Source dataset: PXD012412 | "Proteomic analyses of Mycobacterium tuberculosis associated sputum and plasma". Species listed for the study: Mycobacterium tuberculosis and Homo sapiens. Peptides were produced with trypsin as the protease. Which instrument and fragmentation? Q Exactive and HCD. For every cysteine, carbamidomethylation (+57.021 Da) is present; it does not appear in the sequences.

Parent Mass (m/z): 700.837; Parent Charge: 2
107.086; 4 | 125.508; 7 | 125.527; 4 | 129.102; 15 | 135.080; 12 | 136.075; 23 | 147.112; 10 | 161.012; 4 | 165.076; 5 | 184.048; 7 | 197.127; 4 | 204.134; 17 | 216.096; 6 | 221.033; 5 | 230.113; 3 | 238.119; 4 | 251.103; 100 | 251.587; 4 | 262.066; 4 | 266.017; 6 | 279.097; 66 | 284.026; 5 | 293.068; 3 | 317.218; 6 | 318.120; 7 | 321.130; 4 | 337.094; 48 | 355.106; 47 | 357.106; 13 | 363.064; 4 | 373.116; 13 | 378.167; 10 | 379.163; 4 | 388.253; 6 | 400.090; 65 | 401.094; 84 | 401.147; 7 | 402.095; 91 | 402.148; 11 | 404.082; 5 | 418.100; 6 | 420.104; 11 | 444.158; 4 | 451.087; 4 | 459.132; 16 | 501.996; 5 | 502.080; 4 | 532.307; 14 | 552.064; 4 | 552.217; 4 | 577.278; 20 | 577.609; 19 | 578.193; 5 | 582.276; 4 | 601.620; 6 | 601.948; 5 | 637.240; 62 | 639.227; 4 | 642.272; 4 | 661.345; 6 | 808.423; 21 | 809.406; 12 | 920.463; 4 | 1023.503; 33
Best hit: DYVSQFEGSALGK 0.99
PTMs: none
Molecular formula: C62H93N15O22
Calculated mass: 1399.6620 Da
Intensity explained: 33%
Bonds covered: 9 of 12
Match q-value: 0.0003
Measured neutral mass: 1399.659 Da
Order not shown by the fragments: D1-Y2, S4-Q5, G8-S9
Peak annotations:
107.086; 4 = ? | 125.508; 7 = ? | 125.527; 4 = ? | 129.102; 15 = y1-H2O+ | 135.080; 12 = ? | 136.075; 23 = imm. Y | 147.112; 10 = y1+ | 161.012; 4 = ? | 165.076; 5 = ? | 184.048; 7 = ? | 197.127; 4 = ? | 204.134; 17 = y2+ | 216.096; 6 = internal-GSA | 221.033; 5 = ? | 230.113; 3 = ? | 238.119; 4 = ? | 251.103; 100 = a2+ | 251.587; 4 = ? | 262.066; 4 = ? | 266.017; 6 = ? | 279.097; 66 = b2+ | 284.026; 5 = ? | 293.068; 3 = ? | 317.218; 6 = y3+ | 318.120; 7 = ? | 321.130; 4 = ? | 337.094; 48 = ? | 355.106; 47 = ? | 357.106; 13 = ? | 363.064; 4 = ? | 373.116; 13 = ? | 378.167; 10 = b3+ | 379.163; 4 = ? | 388.253; 6 = y4+ | 400.090; 65 = ? | 401.094; 84 = ? | 401.147; 7 = ? | 402.095; 91 = ? | 402.148; 11 = ? | 404.082; 5 = ? | 418.100; 6 = ? | 420.104; 11 = ? | 444.158; 4 = ? | 451.087; 4 = ? | 459.132; 16 = ? | 501.996; 5 = ? | 502.080; 4 = ? | 532.307; 14 = y6+ | 552.064; 4 = ? | 552.217; 4 = ? | 577.278; 20 = ? | 577.609; 19 = ? | 578.193; 5 = ? | 582.276; 4 = ? | 601.620; 6 = ? | 601.948; 5 = ? | 637.240; 62 = ? | 639.227; 4 = ? | 642.272; 4 = ? | 661.345; 6 = y7+ | 808.423; 21 = y8+ | 809.406; 12 = ? | 920.463; 4 = ? | 1023.503; 33 = y10+